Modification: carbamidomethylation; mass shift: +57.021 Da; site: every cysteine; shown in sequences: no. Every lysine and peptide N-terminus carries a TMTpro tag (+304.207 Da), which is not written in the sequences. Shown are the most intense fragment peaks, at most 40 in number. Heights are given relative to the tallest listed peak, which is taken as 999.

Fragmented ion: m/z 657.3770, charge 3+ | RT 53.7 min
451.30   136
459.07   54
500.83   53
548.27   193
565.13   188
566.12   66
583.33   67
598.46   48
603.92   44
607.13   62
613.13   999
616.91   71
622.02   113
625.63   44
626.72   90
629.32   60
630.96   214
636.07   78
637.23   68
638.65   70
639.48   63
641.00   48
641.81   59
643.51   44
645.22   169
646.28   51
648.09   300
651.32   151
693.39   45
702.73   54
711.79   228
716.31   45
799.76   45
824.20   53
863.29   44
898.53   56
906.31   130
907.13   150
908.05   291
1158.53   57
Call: SRELEFVEQPK - strong, 95%
Mods: only the fixed ones
Molecular formula: C76[13C]14H146N18[15N]4O26
Precursor mass error: -1.9 ppm
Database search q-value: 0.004
Protein: Coiled-coil domain-containing protein 141 (CCDC141, Q6ZP82)
Protein's organism: Homo sapiens
Neutral mass: 1969.109 Da
Assignments:
451.30: y1
548.27: y2 or b2
583.33: b7++
648.09: b8++
651.32: prec-H2O+++
711.79: y9++ or b9++

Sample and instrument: Organism of origin: Homo sapiens. Proteins were digested with trypsin. Run on Orbitrap Fusion Lumos, fragmented with CID. The fragment scans are low resolution (about ±0.5 m/z).